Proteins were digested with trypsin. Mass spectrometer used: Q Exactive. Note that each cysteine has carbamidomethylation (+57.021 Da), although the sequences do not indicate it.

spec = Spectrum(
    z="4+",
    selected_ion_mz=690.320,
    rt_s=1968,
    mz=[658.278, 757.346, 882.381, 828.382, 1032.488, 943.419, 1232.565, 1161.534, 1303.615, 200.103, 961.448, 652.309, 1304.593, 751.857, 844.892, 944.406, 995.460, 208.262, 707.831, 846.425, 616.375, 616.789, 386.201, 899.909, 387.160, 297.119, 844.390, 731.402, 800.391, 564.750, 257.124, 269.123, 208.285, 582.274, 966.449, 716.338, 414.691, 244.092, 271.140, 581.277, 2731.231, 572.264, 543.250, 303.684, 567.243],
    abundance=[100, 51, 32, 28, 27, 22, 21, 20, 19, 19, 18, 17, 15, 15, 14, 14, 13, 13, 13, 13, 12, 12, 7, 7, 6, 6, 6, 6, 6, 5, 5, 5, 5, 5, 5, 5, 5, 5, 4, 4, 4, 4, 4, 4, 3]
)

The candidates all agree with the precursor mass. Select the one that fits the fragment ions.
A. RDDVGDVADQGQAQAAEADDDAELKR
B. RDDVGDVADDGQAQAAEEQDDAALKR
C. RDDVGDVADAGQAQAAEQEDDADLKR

Candidate A: RDDVGDVADQGQAQAAEADDDAELKR.

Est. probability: 0.99
Peak assignments:
658.278,b6+
757.346,b7+
828.382,b8+
1032.488,y9+
943.419,b9+
1232.565,y11+
1161.534,y10+
1303.615,y12+
200.103,int QA
961.448,y8+
652.309,y12++
751.857,y14++
707.831,y13-NH3++
846.425,y7+
616.375,y5+
616.789,y11++
899.909,y17-NH3++
387.160,b3+
844.390,y16++
731.402,y6+
800.391,a8+
564.750,b11++
257.124,int GQA
716.338,y13++
414.691,b8++
244.092,int DQ
271.140,int AQA
581.277,y10++
572.264,y10-H2O++
543.250,b5+